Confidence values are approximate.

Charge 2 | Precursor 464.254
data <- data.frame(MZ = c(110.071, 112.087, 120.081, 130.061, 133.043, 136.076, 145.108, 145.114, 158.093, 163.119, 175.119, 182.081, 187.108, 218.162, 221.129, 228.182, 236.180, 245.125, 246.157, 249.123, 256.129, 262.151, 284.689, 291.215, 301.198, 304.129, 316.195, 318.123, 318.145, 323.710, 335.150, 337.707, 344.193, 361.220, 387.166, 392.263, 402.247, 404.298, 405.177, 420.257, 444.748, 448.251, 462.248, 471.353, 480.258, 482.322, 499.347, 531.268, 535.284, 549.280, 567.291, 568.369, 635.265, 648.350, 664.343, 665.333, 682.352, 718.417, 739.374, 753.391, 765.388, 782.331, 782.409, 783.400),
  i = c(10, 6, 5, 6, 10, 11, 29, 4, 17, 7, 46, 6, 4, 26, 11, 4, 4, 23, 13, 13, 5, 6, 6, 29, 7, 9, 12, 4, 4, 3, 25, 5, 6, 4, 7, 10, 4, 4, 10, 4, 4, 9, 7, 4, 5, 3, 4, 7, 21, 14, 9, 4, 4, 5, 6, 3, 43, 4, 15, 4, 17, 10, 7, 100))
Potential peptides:
1. (+144.10)-TFSSVSR [confident]
Elemental formula: C37[13C]3H66N11[15N]O13
Source protein: Lipopolysaccharide-responsive and beige-like anchor protein (Lrba, Q9ESE1)
Location: 2332-2338
Taxon: Mus musculus
Precursor neutral mass: 926.493 Da
Explained peaks: R-NH3 immonium (112.087); F immonium (120.081); cleaved tag (145.108); y_1-NH3 (158.093); y_1 (175.119); a_1 (218.162); y_2-NH3 (245.125); b_1 (246.157); y_2 (262.151); y_3-NH3 (344.193); y_3 (361.220); y_4 (448.251); b_3-H2O (462.248); b_3 (480.258); y_5 (535.284); b_4-H2O (549.280); b_4 (567.291); b_5-H2O (648.350); y_6-H2O (664.343); y_6 (682.352); b_6 (753.391)

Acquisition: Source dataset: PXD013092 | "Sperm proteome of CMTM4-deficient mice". The sample originates from Mus musculus. The sample: material: sperm; itraq mix: Cmtm4 knockout and wild type. Cleavage enzyme: trypsin. Measurements were performed with Q Exactive as the instrument.